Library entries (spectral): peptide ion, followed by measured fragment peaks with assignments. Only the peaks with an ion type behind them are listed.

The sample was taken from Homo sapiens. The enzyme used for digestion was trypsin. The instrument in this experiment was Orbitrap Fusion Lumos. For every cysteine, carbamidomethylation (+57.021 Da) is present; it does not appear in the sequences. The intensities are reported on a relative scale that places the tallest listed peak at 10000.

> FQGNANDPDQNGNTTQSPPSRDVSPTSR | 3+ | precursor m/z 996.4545
MZ=120.08|INT=2392 [imm F]
MZ=172.07|INT=369 [int GN]
MZ=175.12|INT=718 [y1]
MZ=186.09|INT=357 [int QG]
MZ=243.11|INT=386 [int QN]
MZ=259.11|INT=670 [b2-NH3]
MZ=276.13|INT=1623 [b2]
MZ=300.13|INT=337 [int QGN]
MZ=333.16|INT=495 [b3]
MZ=460.25|INT=367 [y4]
MZ=518.24|INT=508 [b5]
MZ=599.81|INT=1912 [y11 2+]
MZ=643.33|INT=943 [y12 2+]
MZ=646.35|INT=995 [y6]
MZ=707.36|INT=470 [y13 2+]
MZ=707.86|INT=486 [y13 2+ isotope]
MZ=730.28|INT=358 [b7-NH3]
MZ=747.30|INT=405 [b7]
MZ=757.88|INT=1105 [y14 2+]
MZ=808.41|INT=411 [y15 2+]
MZ=893.94|INT=1263 [y17 2+]
MZ=950.96|INT=1314 [y18 2+]
MZ=1005.98|INT=578 [y19-H2O 2+]
MZ=1006.48|INT=1794 [y19-NH3 2+]
MZ=1014.99|INT=2699 [y19 2+]
MZ=1112.02|INT=606 [y21-H2O 2+]
MZ=1112.52|INT=1670 [y21-NH3 2+]
MZ=1121.03|INT=10000 [y21 2+]
MZ=1178.54|INT=849 [y22 2+]
MZ=1181.59|INT=504 [y11-NH3]
MZ=1235.57|INT=910 [y23 2+]
MZ=1236.06|INT=1616 [y23 2+ isotope]
MZ=1271.09|INT=823 [y24 2+]
MZ=1347.61|INT=347 [y26-H2O 2+]
MZ=1356.62|INT=1743 [y26 2+]
Assignment confidence: confident, 99%

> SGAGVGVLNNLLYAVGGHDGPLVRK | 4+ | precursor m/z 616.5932
MZ=129.10|INT=1021 [y1-H2O]
MZ=136.08|INT=1747 [imm Y]
MZ=145.06|INT=1154 [b2]
MZ=147.11|INT=1018 [y1]
MZ=216.10|INT=1219 [b3]
MZ=342.18|INT=1643 [int LNN]
MZ=372.19|INT=1456 [b5]
MZ=510.27|INT=2079 [b7-H2O]
MZ=518.29|INT=1505 [y10 2+]
MZ=567.82|INT=4629 [y11 2+]
MZ=603.34|INT=3782 [y12 2+]
MZ=603.84|INT=4170 [y12 2+ isotope]
MZ=669.44|INT=3237 [y6]
MZ=684.88|INT=10000 [y13 2+]
MZ=741.42|INT=7344 [y14 2+]
MZ=784.47|INT=1722 [y7]
MZ=797.96|INT=1512 [y15 2+]
MZ=869.45|INT=2693 [b10]
MZ=982.53|INT=2102 [b11]
MZ=1035.57|INT=3872 [y10]
MZ=1134.64|INT=1550 [y11]
Assignment confidence: confident, 99%

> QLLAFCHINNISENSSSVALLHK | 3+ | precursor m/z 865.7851
MZ=110.07|INT=3926 [imm H]
MZ=120.08|INT=2307 [imm F]
MZ=129.10|INT=1442 [y1-H2O]
MZ=147.11|INT=1926 [y1]
MZ=214.15|INT=10000 [a2]
MZ=217.08|INT=1099 [int SE]
MZ=224.14|INT=2542 [b2-H2O]
MZ=225.12|INT=1065 [b2-NH3]
MZ=242.15|INT=5112 [b2]
MZ=244.09|INT=2715 [int EN]
MZ=251.15|INT=1733 [int HI]
MZ=266.16|INT=3250 [y2-H2O]
MZ=284.17|INT=6201 [y2]
MZ=298.10|INT=1293 [int CH]
MZ=331.12|INT=1185 [int SEN]
MZ=337.22|INT=1302 [b3-H2O]
MZ=338.21|INT=5522 [b3-NH3]
MZ=355.23|INT=3279 [b3]
MZ=397.25|INT=3455 [y3]
MZ=409.24|INT=2810 [b4-NH3]
MZ=426.71|INT=1313 [b7-H2O 2+]
MZ=510.34|INT=2910 [y4]
MZ=581.38|INT=3838 [y5]
MZ=597.30|INT=4683 [b10-H2O 2+]
MZ=653.85|INT=1121 [b11-H2O 2+]
MZ=654.34|INT=1053 [b11-NH3 2+]
MZ=680.45|INT=1134 [y6]
MZ=715.36|INT=1085 [b6-H2O]
MZ=767.48|INT=2976 [y7]
MZ=852.42|INT=2595 [b7-H2O]
MZ=853.41|INT=1366 [b7-NH3]
MZ=854.51|INT=3003 [y8]
MZ=941.54|INT=2505 [y9]
MZ=966.49|INT=2393 [b8-NH3]
MZ=1055.58|INT=3674 [y10]
MZ=1080.53|INT=2302 [b9-NH3]
MZ=1121.06|INT=1632 [y20 2+]
MZ=1167.61|INT=1300 [y11-NH3]
MZ=1177.59|INT=1790 [y21 2+]
MZ=1184.62|INT=1357 [y11]
MZ=1194.57|INT=4343 [b10-NH3]
MZ=1271.66|INT=5566 [y12]
MZ=1307.66|INT=1915 [b11-NH3]
Assignment confidence: confident, 99%

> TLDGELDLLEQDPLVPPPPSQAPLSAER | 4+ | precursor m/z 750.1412
MZ=101.07|INT=611 [imm Q]
MZ=102.05|INT=687 [imm E]
MZ=183.15|INT=1041 [int PL-CO]
MZ=187.14|INT=1943 [a2]
MZ=195.11|INT=914 [int PP]
MZ=211.14|INT=1365 [int PL]
MZ=215.14|INT=1703 [b2]
MZ=229.12|INT=532 [int LD]
MZ=240.10|INT=1075 [int EQ-H2O]
MZ=244.09|INT=1268 [int QD]
MZ=258.11|INT=1801 [int EQ]
MZ=310.21|INT=946 [int PLV]
MZ=326.17|INT=1059 [int DPL]
MZ=336.69|INT=1387 [y6 2+]
MZ=415.18|INT=580 [int LDGE]
MZ=462.23|INT=1003 [y4]
MZ=528.28|INT=855 [y10 2+]
MZ=575.31|INT=853 [y5]
MZ=576.80|INT=4863 [y11 2+]
MZ=604.30|INT=747 [int PPPPSQ]
MZ=625.33|INT=3430 [y12 2+]
MZ=664.85|INT=1154 [y13-H2O 2+]
MZ=665.35|INT=1514 [y13-H2O 2+ isotope]
MZ=672.37|INT=5518 [y6]
MZ=673.86|INT=10000 [y13 2+]
MZ=726.34|INT=1013 [b7-H2O]
MZ=743.41|INT=1659 [y7]
MZ=744.34|INT=1237 [b7]
MZ=839.41|INT=1365 [b8-H2O]
MZ=857.42|INT=1385 [b8]
MZ=958.50|INT=1194 [y9]
MZ=970.51|INT=880 [b9]
MZ=1055.55|INT=1520 [y10]
MZ=1152.60|INT=2712 [y11]
MZ=1249.66|INT=829 [y12]
MZ=1325.62|INT=710 [b12-NH3]
MZ=1346.71|INT=972 [y13]
Assignment confidence: confident, 99%